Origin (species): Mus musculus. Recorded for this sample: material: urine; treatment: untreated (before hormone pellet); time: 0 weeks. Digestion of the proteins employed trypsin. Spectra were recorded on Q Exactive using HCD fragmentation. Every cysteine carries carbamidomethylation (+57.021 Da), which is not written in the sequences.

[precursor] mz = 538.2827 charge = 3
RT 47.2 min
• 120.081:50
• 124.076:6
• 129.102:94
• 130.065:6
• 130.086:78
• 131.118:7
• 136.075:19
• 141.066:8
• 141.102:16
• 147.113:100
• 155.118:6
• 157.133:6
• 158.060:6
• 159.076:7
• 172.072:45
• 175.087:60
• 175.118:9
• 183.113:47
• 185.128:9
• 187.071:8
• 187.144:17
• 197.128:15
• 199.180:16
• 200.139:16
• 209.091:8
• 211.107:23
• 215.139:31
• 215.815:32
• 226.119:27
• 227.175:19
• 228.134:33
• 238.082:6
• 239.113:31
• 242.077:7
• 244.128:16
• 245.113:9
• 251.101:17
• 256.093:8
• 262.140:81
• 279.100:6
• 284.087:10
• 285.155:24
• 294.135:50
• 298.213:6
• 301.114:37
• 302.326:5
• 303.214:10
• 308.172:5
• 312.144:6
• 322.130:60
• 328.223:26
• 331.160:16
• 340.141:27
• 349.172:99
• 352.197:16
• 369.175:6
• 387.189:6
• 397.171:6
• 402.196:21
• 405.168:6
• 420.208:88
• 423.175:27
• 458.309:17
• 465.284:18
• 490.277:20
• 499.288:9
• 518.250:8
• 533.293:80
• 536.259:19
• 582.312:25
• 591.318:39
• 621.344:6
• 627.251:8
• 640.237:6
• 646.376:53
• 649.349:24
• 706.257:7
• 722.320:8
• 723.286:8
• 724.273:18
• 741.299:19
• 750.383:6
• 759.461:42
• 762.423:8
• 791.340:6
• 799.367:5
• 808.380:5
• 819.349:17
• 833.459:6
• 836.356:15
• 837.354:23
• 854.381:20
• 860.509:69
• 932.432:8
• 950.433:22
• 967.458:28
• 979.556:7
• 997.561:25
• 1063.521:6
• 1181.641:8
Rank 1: INGEW(+15.99)HTIILASDK
Match confidence: medium, 75%
Alternative assignments: another sequence or form (very low, 25%)
Measured neutral mass: 1611.826 Da
Peak assignments: [(129.102, "y1-H2O"), (130.086, "y1-NH3"), (141.066, "int. AS-H2O"), (147.113, "y1"), (157.133, "int. LA-CO"), (159.076, "int. AS"), (172.072, "int. NG"), (185.128, "int. LA"), (187.071, "int. GE"), (187.144, "int. TI-CO"), (197.128, "int. TI-H2O"), (199.180, "int. II-CO"), (200.139, "a2"), (211.107, "b2-NH3"), (215.139, "int. TI"), (227.175, "int. II"), (228.134, "b2"), (239.113, "int. HT"), (244.128, "y2-H2O"), (245.113, "y2-NH3"), (262.140, "y2"), (285.155, "b3"), (298.213, "int. ILA"), (301.114, "int. NGE"), (312.144, "int. W(+15.99)H-CO"), (328.223, "int. TII"), (331.160, "y3-H2O"), (340.141, "int. W(+15.99)H"), (349.172, "y3"), (352.197, "int. HTI"), (387.189, "int. LASD"), (397.171, "b4-NH3"), (402.196, "y4-H2O"), (420.208, "y4"), (465.284, "int. HTII"), (490.277, "y9-H2O++"), (499.288, "y9++"), (533.293, "y5"), (591.318, "y10-H2O++"), (646.376, "y6"), (750.383, "y13++"), (759.461, "y7"), (837.354, "b7-NH3"), (854.381, "b7"), (860.509, "y8"), (950.433, "b8-NH3"), (967.458, "b8"), (979.556, "y9-H2O"), (997.561, "y9"), (1063.521, "b9-NH3"), (1181.641, "y10-H2O")]